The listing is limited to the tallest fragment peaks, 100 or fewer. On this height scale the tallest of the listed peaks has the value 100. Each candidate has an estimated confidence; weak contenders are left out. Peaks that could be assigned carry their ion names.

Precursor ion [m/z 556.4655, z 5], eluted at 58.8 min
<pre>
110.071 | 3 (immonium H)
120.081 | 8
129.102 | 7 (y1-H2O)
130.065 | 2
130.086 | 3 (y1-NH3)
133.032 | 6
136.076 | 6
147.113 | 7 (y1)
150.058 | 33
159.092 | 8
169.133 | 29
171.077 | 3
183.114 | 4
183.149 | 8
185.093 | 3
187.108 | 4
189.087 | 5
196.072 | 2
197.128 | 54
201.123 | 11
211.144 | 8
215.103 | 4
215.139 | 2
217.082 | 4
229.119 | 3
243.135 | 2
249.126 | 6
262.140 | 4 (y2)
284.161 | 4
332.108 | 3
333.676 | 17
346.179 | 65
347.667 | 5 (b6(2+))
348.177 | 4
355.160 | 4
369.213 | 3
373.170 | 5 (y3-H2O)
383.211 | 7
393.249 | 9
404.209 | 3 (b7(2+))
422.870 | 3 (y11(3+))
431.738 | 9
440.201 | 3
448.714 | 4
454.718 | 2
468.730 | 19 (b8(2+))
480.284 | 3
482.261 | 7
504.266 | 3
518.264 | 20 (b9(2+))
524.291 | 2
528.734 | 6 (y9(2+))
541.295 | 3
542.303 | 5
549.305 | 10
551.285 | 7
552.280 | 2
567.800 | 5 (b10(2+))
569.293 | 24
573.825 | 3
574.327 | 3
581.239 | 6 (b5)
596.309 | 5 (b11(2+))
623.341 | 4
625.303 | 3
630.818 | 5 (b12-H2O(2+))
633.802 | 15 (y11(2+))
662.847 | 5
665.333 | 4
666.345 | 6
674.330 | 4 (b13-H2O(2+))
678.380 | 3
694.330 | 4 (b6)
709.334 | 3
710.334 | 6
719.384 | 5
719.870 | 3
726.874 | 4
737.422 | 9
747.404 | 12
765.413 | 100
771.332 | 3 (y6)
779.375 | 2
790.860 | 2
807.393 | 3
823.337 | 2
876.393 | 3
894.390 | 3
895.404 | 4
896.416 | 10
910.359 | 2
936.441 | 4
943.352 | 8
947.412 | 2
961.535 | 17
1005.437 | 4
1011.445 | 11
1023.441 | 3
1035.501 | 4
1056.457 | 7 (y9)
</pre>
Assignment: DGRDHIIEVVGSSM[Oxidation]PLIGDHQDEDK - very high, 99%
Chemical formula: C115H184N34O44S
Mass error: -0.5 ppm
Neutral mass: 2777.291 Da
Apparently also in the isolation window: SPTSPVPVPVM (2+), giving y1 150.058, b2 185.093, y2 249.126, y3 346.179, y5 542.303, b6 569.293, b7 666.345, b8 765.413, b10 961.535

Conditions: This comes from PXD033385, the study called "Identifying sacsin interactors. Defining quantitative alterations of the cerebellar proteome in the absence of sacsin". Species listed for the study: Homo sapiens and Mus musculus. Recorded for this sample: strain: C57BL/6; material: cerebellum; genotype: wild type; extract: whole tissue lysate (8 M urea); method: Orbitrap Exploris 480. enzyme=trypsin. The experiment used HCD for fragmentation.